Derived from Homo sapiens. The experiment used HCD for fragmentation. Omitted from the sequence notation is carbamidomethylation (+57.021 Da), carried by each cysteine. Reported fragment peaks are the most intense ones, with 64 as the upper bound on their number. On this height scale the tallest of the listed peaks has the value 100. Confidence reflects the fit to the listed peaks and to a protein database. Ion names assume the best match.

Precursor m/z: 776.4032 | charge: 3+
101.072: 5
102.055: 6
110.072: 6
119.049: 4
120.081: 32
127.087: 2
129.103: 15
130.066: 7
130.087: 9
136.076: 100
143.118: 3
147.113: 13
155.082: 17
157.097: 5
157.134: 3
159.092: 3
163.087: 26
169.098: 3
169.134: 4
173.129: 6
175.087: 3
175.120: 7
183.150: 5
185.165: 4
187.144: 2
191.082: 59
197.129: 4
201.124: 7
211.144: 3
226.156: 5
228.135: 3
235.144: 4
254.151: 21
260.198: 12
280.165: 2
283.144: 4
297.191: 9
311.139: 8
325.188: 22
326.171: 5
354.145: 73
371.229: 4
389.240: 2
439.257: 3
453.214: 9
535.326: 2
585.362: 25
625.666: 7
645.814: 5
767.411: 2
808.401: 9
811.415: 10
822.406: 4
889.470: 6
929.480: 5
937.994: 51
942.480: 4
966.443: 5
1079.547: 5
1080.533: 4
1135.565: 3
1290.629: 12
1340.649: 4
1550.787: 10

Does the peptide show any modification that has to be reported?
Yes; carbamylation on the N-terminus.

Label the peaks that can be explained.
147.113 = y1; 260.198 = y2; 389.240 = y3; 585.362 = y5; 1079.547 = y9; 1550.787 = y13; 811.415 = y14++; 889.470 = y16++; 937.994 = y17++; 625.666 = y17+++; 191.082 = b1; 354.145 = b2; 453.214 = b3; 129.103 = y1-H2O; 130.087 = y1-NH3; 371.229 = y3-H2O; 929.480 = y17-NH3++; 163.087 = a1; 127.087 = int(PG-CO); 155.082 = int(PG); 157.097 = int(GV); 169.098 = int(AP); 169.134 = int(VP-CO); 183.150 = int(PI-CO); 197.129 = int(VP); 211.144 = int(PI); 228.135 = int(IN); 254.151 = int(VPG); 325.188 = int(PIN); 326.171 = int(PVE); 439.257 = int(PVEI); 535.326 = int(PGVAPI); 101.072 = imm. Q; 102.055 = imm. E; 110.072 = imm. H; 120.081 = imm. F; 136.076 = imm. Y

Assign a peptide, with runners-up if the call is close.
1) [Carbamyl]-FYVPGVAPINFHQNDPVEIK (99%)